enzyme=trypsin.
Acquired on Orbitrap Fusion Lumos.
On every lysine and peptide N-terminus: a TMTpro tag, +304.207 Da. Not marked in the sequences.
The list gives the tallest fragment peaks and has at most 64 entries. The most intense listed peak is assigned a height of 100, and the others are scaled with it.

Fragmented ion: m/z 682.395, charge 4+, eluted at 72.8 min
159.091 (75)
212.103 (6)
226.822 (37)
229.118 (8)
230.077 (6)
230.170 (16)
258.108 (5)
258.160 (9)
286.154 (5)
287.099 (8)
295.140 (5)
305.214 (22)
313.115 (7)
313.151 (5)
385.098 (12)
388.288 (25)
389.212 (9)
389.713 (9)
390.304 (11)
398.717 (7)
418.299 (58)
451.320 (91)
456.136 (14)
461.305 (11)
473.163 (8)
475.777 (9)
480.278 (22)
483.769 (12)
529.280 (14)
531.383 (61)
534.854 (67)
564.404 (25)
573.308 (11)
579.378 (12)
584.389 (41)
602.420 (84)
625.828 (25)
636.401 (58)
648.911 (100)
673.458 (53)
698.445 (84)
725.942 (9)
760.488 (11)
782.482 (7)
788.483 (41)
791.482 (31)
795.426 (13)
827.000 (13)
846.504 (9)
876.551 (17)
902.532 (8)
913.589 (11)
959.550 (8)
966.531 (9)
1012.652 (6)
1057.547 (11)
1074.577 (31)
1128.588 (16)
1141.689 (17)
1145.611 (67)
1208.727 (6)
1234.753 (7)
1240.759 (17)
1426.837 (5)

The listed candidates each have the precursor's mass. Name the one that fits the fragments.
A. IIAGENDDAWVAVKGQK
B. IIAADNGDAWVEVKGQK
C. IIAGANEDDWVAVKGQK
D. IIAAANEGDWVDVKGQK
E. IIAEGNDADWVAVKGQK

It is B, IIAADNGDAWVEVKGQK.

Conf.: 99%
Marked peaks: 159.091 [imm W]; 229.118 [int(VE)]; 230.077 [int(DN)]; 258.108 [int(AAD)]; 258.160 [int(WV-CO)]; 286.154 [int(WV)]; 287.099 [int(DNG)]; 305.214 [whole tag]; 390.304 [a1]; 418.299 [b1]; 451.320 [y1]; 531.383 [b2]; 534.854 [y4++]; 579.378 [y2]; 584.389 [y5++]; 602.420 [b3]; 636.401 [y3]; 648.911 [y6++]; 673.458 [b4]; 698.445 [y7++]; 760.488 [a5]; 782.482 [y8-H2O++]; 788.483 [b5]; 791.482 [y8++]; 827.000 [y9++]; 902.532 [b6]; 959.550 [b7]; 1057.547 [b8-NH3]; 1074.577 [b8]; 1128.588 [b9-NH3]; 1145.611 [b9]